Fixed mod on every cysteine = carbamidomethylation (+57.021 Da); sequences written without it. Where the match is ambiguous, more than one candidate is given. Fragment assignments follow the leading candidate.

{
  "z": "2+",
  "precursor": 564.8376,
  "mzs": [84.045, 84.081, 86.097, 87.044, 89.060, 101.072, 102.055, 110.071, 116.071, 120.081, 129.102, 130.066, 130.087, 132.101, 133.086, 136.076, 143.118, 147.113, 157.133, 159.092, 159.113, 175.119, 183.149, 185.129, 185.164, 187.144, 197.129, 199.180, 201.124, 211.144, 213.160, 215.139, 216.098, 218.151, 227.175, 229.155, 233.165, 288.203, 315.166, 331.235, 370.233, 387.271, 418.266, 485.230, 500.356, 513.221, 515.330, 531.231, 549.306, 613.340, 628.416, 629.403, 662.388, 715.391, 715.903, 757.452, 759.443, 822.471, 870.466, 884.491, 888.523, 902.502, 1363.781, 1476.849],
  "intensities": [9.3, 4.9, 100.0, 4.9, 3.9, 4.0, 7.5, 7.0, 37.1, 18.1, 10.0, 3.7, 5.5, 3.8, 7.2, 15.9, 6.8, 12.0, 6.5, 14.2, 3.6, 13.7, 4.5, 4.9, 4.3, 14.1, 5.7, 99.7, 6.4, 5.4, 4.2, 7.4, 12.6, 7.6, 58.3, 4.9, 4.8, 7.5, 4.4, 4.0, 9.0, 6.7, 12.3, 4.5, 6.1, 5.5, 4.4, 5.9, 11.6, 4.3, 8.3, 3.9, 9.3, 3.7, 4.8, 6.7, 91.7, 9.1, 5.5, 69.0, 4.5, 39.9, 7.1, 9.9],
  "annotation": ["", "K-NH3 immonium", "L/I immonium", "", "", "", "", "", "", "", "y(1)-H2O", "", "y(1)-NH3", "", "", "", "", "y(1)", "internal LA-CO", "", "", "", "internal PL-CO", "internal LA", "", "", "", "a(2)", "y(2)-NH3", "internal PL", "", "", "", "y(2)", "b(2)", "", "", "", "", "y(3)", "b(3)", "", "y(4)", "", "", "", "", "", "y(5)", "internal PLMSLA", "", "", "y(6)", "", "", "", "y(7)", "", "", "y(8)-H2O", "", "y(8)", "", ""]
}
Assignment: LIE(+14.02)PLMSLAK (prob. 90%)
Molecular formula: C52H93N11O14S | Mass error: -1.6 ppm | Explained intensity: 64% | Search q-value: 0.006 | Residues the ladder does not order: none

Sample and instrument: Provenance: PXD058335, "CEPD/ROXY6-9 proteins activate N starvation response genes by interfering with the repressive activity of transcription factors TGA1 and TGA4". Sampled organism(s): Arabidopsis thaliana. Sample details: strain: Col-0; material: root; treatment: biotin 150 µM, 1 h; extract: streptavidin pull-down of biotinylated proteins. Enzyme used for proteolysis: trypsin. Instrument = Q Exactive HF. Where isotope peaks gave a fragment's charge, it was converted to its singly charged m/z.